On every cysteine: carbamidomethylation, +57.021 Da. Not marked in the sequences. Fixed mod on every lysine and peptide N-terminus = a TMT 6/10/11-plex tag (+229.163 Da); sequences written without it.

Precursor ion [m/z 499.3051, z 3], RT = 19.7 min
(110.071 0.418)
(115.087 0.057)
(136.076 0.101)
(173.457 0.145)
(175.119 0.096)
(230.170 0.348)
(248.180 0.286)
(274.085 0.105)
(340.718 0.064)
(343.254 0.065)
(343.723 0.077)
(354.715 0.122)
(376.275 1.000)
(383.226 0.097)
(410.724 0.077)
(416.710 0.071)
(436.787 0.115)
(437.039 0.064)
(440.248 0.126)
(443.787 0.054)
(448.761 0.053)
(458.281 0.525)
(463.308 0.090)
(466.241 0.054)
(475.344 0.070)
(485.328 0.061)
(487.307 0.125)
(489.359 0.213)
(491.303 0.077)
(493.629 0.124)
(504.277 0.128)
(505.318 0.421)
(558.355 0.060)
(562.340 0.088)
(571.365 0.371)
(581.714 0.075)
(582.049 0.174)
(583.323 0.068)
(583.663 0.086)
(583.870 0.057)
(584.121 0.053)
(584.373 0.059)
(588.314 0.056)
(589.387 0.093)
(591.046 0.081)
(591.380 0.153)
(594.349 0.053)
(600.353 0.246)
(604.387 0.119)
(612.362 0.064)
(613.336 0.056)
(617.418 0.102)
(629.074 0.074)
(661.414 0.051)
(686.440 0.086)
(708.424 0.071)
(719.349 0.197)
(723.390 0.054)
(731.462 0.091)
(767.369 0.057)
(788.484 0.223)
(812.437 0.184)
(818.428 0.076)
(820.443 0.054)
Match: LDLHGNQIK, confident
Formula: C61[13C]8H116N16[15N]2O18
Mass error: +0.7 ppm
Explained intensity: 46%
Bond coverage: 8 of 8
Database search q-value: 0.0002
Protein: Leucine-rich repeat and IQ domain-containing protein 3 (LRRIQ3, A6PVS8)
Observed mass: 1494.893 Da
Order not shown by the fragments: none
Assignments:
376.275 y1
458.281 b2
110.071 immonium H
571.365 b3
230.170 intact tag
788.484 y5
489.359 y2
504.277 b7^2
440.248 b6^2
493.629 precursor-NH3^3
354.715 b4^2
617.418 y3
383.226 b5^2
731.462 y4
708.424 b4
343.254 b1

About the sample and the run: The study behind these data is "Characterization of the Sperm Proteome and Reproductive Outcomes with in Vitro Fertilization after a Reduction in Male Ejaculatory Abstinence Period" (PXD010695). Material from Homo sapiens was analysed. Sample details: material: sperm from semen; clinical group: normal. Protease used: trypsin. The spectra come from Orbitrap Fusion, and fragmentation was by HCD.